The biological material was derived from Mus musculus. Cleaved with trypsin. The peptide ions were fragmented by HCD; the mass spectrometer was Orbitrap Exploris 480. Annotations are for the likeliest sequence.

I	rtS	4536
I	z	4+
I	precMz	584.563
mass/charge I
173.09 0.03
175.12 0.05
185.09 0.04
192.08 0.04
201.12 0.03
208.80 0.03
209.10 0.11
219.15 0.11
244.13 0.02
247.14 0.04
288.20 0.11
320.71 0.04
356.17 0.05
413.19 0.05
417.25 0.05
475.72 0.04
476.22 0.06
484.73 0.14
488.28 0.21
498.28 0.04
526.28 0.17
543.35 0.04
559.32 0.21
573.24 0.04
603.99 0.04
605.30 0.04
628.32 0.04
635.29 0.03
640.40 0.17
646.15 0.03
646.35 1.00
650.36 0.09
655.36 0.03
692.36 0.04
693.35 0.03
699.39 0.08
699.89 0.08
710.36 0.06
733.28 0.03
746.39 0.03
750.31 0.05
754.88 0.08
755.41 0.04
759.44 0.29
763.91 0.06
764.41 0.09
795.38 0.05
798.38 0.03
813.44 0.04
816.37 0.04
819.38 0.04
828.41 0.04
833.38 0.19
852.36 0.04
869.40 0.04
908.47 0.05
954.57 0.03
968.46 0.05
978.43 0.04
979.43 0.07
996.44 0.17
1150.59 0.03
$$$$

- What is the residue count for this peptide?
  Residues: 22.

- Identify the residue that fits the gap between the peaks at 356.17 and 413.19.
  A gap of 57.02 fits glycine (G), residue mass 57.02.

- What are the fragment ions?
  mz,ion
543.35,y5
640.40,y6
320.71,y6(2+)
954.57,y9
699.39,y13(2+)
763.91,y14(2+)
813.44,y15(2+)
603.99,y17(3+)
755.41,y21(3+)
209.10,b2
356.17,b3
413.19,b4
526.28,b5
710.36,b7
655.36,y12-NH3(2+)
692.36,b7-H2O
498.28,a5
699.89,y13(2+) M+1
764.41,y14(2+) M+1

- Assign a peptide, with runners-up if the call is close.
  AHFGLPSVEAEDKEGKPPISVK
Match confidence: high, 99%